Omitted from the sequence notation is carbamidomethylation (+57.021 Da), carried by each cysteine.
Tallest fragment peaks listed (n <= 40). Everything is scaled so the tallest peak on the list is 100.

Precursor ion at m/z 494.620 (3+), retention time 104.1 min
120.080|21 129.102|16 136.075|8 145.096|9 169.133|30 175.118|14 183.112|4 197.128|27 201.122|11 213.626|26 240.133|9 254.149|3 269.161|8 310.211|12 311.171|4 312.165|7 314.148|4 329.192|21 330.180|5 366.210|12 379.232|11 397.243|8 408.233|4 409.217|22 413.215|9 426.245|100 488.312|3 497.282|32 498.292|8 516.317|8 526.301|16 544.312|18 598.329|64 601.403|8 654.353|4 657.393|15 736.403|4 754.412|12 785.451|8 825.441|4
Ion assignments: {"imm F": 120.08, "a2": 169.13, "y1": 175.12, "int IS-H2O": 183.11, "b2": 197.13, "int IS": 201.12, "y4++": 213.63, "b3": 310.21, "y3-NH3": 312.17, "y3": 329.19, "b4-H2O": 379.23, "b4": 397.24, "y4-H2O": 408.23, "y4-NH3": 409.22, "y4": 426.25, "y5": 497.28, "a5": 516.32, "b5-H2O": 526.30, "b5": 544.31, "y6": 598.33, "b6": 657.39, "y8-H2O": 736.40, "y8": 754.41, "b8": 785.45}
Best match: PVISFIAGVTAPPGR
Assignment confidence: very strong
Modifications: none; Matched intensity: 81%; Bonds covered: 12 of 14; From protein: Succinate--CoA ligase [ADP/GDP-forming] subunit alpha, mitochondrial (MEDL_16659, A0A8S3R089); Organism: Mytilus edulis

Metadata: The sample was obtained from Mytilus edulis. The proteins had been digested by trypsin. Data acquired on Q Exactive.